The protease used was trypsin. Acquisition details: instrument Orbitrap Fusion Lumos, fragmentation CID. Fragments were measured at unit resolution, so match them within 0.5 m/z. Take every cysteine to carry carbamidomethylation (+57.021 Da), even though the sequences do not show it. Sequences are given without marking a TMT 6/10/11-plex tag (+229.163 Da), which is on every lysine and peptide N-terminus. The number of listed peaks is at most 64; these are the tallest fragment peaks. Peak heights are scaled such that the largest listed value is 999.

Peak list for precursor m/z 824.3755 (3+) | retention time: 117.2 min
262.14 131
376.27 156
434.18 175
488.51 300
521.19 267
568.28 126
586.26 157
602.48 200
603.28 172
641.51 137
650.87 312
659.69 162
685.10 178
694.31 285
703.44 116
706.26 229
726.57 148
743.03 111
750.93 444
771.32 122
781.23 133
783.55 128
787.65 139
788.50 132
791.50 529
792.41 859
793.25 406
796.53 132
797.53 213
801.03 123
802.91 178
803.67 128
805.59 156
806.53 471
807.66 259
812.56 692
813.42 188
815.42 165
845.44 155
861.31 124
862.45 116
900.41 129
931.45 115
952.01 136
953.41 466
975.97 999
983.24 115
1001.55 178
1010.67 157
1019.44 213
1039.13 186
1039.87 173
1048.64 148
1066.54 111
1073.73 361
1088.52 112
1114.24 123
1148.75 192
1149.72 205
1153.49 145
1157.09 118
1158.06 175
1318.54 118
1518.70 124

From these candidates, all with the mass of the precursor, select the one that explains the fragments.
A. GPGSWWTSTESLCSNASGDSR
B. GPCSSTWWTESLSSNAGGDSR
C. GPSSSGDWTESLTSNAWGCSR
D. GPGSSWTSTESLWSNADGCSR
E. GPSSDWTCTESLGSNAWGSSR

Choose A, GPGSWWTSTESLCSNASGDSR. Matched b and y ions: 14 for A, 2 for B, 1 for C, 2 for D and 2 for E.

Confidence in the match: near certain, 99%
Annotation: b16^2 (975.97); y9 (953.41); b12-H2O^2 (750.93); b10-H2O^2 (650.87); b11-H2O^2 (694.31); y5 (521.19); y7 (706.26); b17^2 (1019.44); b18-H2O^2 (1039.13); b7 (1001.55); y4 (434.18); b10^2 (659.69); b17-H2O^2 (1010.67); y11 (1153.49); y2 (262.14); b6 (900.41); b12 (1518.70); b10 (1318.54); b11^2 (703.44); b15-H2O^2 (931.45); b8 (1088.52); y10 (1066.54)